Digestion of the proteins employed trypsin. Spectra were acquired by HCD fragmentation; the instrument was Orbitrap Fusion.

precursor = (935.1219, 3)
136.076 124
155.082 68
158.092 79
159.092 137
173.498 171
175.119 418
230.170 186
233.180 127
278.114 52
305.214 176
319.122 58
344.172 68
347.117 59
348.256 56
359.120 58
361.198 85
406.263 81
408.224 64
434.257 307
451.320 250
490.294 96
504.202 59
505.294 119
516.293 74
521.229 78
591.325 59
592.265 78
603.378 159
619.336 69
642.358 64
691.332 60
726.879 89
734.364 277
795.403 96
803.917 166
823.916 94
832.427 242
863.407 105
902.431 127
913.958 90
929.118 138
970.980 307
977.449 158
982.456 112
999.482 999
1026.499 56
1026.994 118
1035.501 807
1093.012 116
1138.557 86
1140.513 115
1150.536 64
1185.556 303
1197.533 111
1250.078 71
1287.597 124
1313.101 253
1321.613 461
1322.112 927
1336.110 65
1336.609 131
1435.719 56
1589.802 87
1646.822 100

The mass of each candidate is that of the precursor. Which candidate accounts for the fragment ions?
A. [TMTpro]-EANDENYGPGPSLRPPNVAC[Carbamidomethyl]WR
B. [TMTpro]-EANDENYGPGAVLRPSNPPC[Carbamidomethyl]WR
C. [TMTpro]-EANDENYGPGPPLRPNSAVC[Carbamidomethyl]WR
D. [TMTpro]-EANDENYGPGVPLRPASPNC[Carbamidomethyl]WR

Answer: A

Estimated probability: 99%
Matched peaks: 136.076 (imm. Y), 155.082 (internal GP), 158.092 (y1-17), 159.092 (imm. W), 175.119 (y1), 278.114 (internal NY), 305.214 (intact tag), 319.122 (internal C[Carbamidomethyl]W-28), 344.172 (y2-17), 347.117 (internal C[Carbamidomethyl]W), 359.120 (internal NDE), 361.198 (y2), 406.263 (a1), 408.224 (internal PPNV), 434.257 (b1), 504.202 (y3-17), 505.294 (b2), 521.229 (y3), 592.265 (y4), 619.336 (b3), 691.332 (y5), 726.879 (y12^2), 734.364 (b4), 795.403 (y14-17^2), 803.917 (y14^2), 823.916 (y15-17^2), 832.427 (y15^2), 863.407 (b5), 902.431 (y7), 913.958 (y16^2), 929.118 (precursor-18^3), 970.980 (y17^2), 977.449 (b6), 982.456 (y8-17), 999.482 (y8), 1026.499 (y18-18^2), 1026.994 (y18-17^2), 1035.501 (y18^2), 1093.012 (y19^2), 1138.557 (y9-17), 1140.513 (b7), 1185.556 (y21^2), 1197.533 (b8), 1435.719 (y12-17), 1589.802 (y14-17), 1646.822 (y15-17)